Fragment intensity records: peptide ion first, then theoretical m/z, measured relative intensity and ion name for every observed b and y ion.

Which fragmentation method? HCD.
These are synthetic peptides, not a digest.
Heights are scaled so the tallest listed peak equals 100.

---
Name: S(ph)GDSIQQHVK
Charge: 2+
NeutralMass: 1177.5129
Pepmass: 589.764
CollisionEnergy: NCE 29
mz: [147.113, 225.027, 246.181, 340.054, 376.724, 383.240, 420.240, 427.086, 477.754, 506.265, 511.299, 639.357, 752.441, 839.473, 933.346, 954.500, 1011.522, 1032.415]
h: [41, 9, 31, 12, 5, 34, 62, 12, 22, 17, 33, 93, 43, 100, 7, 6, 4, 11]
label: ["y1", "b2", "y2", "b3", "y6++", "y3", "y7++", "b4", "y8++", "y9++", "y4", "y5", "y6", "y7", "b8", "y8", "y9", "b9"]

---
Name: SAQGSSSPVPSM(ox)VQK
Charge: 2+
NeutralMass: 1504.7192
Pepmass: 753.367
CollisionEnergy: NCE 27
mz: [147.113, 159.076, 275.171, 287.135, 344.156, 374.240, 431.188, 451.244, 494.760, 518.221, 521.275, 605.253, 608.307, 674.332, 702.305, 705.360, 801.374, 804.428, 901.481, 988.513, 1075.545, 1162.577, 1219.599]
h: [5, 9, 5, 10, 11, 4, 12, 2, 1, 4, 2, 9, 3, 14, 2, 100, 13, 3, 63, 21, 18, 8, 19]
label: ["y1", "b2", "y2", "b3", "b4", "y3", "b5", "y8++", "y9++", "b6", "y4", "b7", "y5", "y13++", "b8", "y6", "b9", "y7", "y8", "y9", "y10", "y11", "y12"]

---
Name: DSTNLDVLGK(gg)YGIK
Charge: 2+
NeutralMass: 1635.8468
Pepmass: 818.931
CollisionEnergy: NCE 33
mz: [147.113, 203.066, 260.197, 304.114, 317.218, 418.157, 480.282, 531.241, 646.268, 722.420, 745.336, 779.441, 892.525, 991.594, 1106.620, 1219.704, 1333.747]
h: [26, 15, 9, 5, 21, 18, 54, 21, 8, 18, 5, 96, 92, 49, 100, 35, 16]
label: ["y1", "b2", "y2", "b3", "y3", "b4", "y4", "b5", "b6", "y5", "b7", "y6", "y7", "y8", "y9", "y10", "y11"]

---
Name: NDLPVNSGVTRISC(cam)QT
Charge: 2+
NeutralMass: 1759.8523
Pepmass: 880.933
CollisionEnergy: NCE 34
mz: [120.066, 230.077, 248.124, 343.161, 408.155, 440.214, 495.187, 539.282, 577.302, 709.856, 764.372, 766.398, 865.420, 964.488, 1021.510, 1108.542, 1153.596, 1222.584, 1266.680, 1321.653, 1353.712, 1418.706, 1513.743, 1531.790]
h: [2, 100, 7, 54, 5, 6, 1, 2, 1, 6, 9, 2, 19, 6, 27, 30, 4, 59, 1, 18, 2, 100, 1, 2]
label: ["y1", "b2", "y2", "b3", "y3", "b4", "y4", "b5", "b11++", "y13++", "y6", "y14++", "y7", "y8", "y9", "y10", "b11", "y11", "b12", "y12", "b13", "y13", "b14", "y14"]

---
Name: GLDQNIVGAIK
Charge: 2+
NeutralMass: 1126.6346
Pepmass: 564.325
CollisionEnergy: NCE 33
mz: [147.113, 171.113, 260.197, 286.140, 331.234, 388.255, 414.198, 421.758, 479.272, 487.324, 528.241, 600.408, 641.325, 714.451, 740.394, 842.509, 868.452, 957.536]
h: [42, 63, 30, 24, 13, 100, 4, 3, 2, 95, 5, 46, 5, 77, 2, 27, 2, 79]
label: ["y1", "b2", "y2", "b3", "y3", "y4", "b4", "y8++", "y9++", "y5", "b5", "y6", "b6", "y7", "b7", "y8", "b9", "y9"]

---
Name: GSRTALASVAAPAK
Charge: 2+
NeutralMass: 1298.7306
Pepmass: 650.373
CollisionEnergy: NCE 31
mz: [147.113, 218.150, 315.203, 372.704, 386.240, 422.238, 457.277, 457.756, 493.275, 643.377, 657.368, 714.414, 744.400, 827.499, 843.468, 898.536, 914.505, 985.543, 999.583, 1153.632]
h: [22, 8, 100, 2, 17, 8, 6, 13, 3, 3, 4, 4, 8, 1, 11, 2, 25, 96, 7, 8]
label: ["y1", "y2", "y3", "b8++", "y4", "b9++", "y5", "b10++", "b11++", "y7", "b7", "y8", "b8", "y9", "b9", "y10", "b10", "b11", "y11", "b13"]

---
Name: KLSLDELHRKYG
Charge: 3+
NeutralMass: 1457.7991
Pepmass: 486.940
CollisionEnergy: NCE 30
mz: [239.103, 242.186, 330.682, 367.198, 387.224, 451.746, 509.259, 523.299, 546.812, 557.329, 565.801, 609.317, 610.859, 660.358, 665.859, 686.372, 773.442, 902.484, 1017.511, 1130.595]
h: [6, 5, 11, 3, 13, 14, 9, 12, 7, 6, 12, 100, 3, 19, 95, 5, 7, 5, 7, 2]
label: ["y2", "b2", "y5++", "y3", "y6++", "y7++", "y8++", "y4", "b9++", "b5", "y9++", "y10++", "b10++", "y5", "y11++", "b6", "y6", "y7", "y8", "y9"]

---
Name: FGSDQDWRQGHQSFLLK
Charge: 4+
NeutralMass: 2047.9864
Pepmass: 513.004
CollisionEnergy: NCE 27
mz: [147.113, 205.097, 260.197, 292.129, 407.156, 436.753, 467.258, 520.349, 548.286, 559.578, 586.629, 607.381, 615.639, 634.647, 650.242, 657.784, 700.383, 735.440, 757.897, 765.329, 821.926, 838.864, 879.440, 895.406]
h: [12, 11, 3, 1, 2, 1, 25, 1, 8, 1, 9, 3, 41, 100, 4, 2, 6, 4, 4, 3, 1, 2, 4, 2]
label: ["y1", "b2", "y2", "b3", "b4", "y7++", "y11+++", "y4", "y13+++", "b14+++", "y14+++", "y5", "y15+++", "y16+++", "b6", "b11++", "y11++", "y6", "y12++", "b13++", "y13++", "b14++", "y14++", "b15++"]

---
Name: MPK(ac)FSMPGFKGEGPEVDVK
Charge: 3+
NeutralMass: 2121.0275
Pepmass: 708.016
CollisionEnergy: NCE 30
mz: [147.113, 229.101, 246.181, 361.208, 399.206, 460.277, 529.280, 546.274, 625.807, 631.325, 633.307, 679.851, 686.372, 690.328, 743.393, 745.371, 764.347, 788.887, 831.886, 862.422, 872.436, 918.421, 929.457, 938.934, 947.474, 996.001, 1057.552, 1065.490, 1261.642, 1358.695]
h: [57, 8, 100, 24, 75, 15, 19, 15, 3, 3, 31, 72, 17, 11, 31, 17, 19, 35, 7, 47, 11, 10, 75, 33, 33, 25, 15, 10, 3, 18]
label: ["y1", "b2", "y2", "y3", "b3", "y4", "y10++", "b4", "b11++", "y12++", "b5", "y13++", "y6", "b12++", "y7", "y14++", "b6", "y15++", "b15++", "y16++", "y8", "b8", "y9", "b17++", "y17++", "y18++", "y10", "b9", "y12", "y13"]

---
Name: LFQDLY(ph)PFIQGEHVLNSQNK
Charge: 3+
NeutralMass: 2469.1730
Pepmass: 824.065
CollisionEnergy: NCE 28
mz: [147.113, 261.156, 389.214, 470.254, 476.246, 504.245, 563.286, 590.289, 617.329, 627.315, 683.857, 703.373, 757.392, 802.442, 805.918, 860.359, 927.433, 939.501, 957.412, 983.975, 1041.488, 1125.565, 1253.623, 1366.707, 1610.828]
h: [1, 19, 10, 3, 5, 10, 3, 7, 2, 5, 4, 8, 4, 5, 100, 4, 27, 5, 1, 15, 31, 10, 7, 3, 4]
label: ["y1", "y2", "y3", "y8++", "y4", "b4", "y10++", "y5", "b5", "y11++", "y12++", "y6", "y13++", "y7", "y14++", "b6", "y15++", "y8", "b7", "y16++", "y17++", "y10", "y11", "y12", "y14"]

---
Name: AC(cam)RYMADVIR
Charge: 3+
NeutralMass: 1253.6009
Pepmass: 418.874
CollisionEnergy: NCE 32
mz: [175.119, 194.139, 194.592, 232.075, 276.123, 288.203, 341.644, 387.271, 388.176, 502.298, 512.274, 551.240, 573.336, 592.289, 682.280, 704.376, 753.317, 867.439, 868.344]
h: [65, 1, 5, 6, 5, 45, 2, 100, 51, 95, 28, 37, 92, 68, 25, 11, 4, 7, 10]
label: ["y1", "y3++", "b3++", "b2", "b4++", "y2", "b5++", "y3", "b3", "y4", "y8++", "b4", "y5", "y9++", "b5", "y6", "b6", "y7", "b7"]

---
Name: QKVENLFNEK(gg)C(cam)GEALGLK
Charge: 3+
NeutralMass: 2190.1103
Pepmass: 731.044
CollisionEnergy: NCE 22
mz: [147.113, 257.161, 260.197, 317.218, 356.229, 430.237, 430.302, 487.259, 501.340, 545.290, 551.780, 599.315, 609.811, 666.832, 672.849, 740.367, 752.864, 781.375, 796.909, 845.896, 847.434, 853.930, 859.467, 881.415, 937.957, 966.468, 967.986, 973.510, 1023.010, 1089.572, 1102.553, 1218.615, 1332.658]
h: [21, 4, 6, 25, 18, 6, 12, 4, 16, 41, 4, 5, 25, 55, 33, 57, 16, 7, 18, 9, 100, 27, 15, 7, 9, 26, 86, 10, 11, 25, 14, 10, 10]
label: ["y1", "b2", "y2", "y3", "b3", "b7++", "y4", "b8++", "y5", "y9++", "b9++", "b5", "y10++", "y11++", "b10++", "y12++", "b11++", "b12++", "y13++", "b13++", "y8", "y14++", "b7", "b14++", "b15++", "b16++", "y16++", "b8", "b17++", "y9", "b9", "y10", "y11"]

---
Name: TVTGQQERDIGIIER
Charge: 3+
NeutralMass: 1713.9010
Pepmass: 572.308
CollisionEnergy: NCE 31
mz: [175.119, 201.123, 417.246, 486.285, 550.807, 587.351, 614.836, 678.865, 700.435, 707.376, 757.900, 807.434]
h: [3, 10, 1, 2, 2, 4, 3, 3, 2, 15, 100, 3]
label: ["y1", "b2", "y3", "y8++", "y9++", "y5", "y10++", "y11++", "y6", "y12++", "y13++", "y14++"]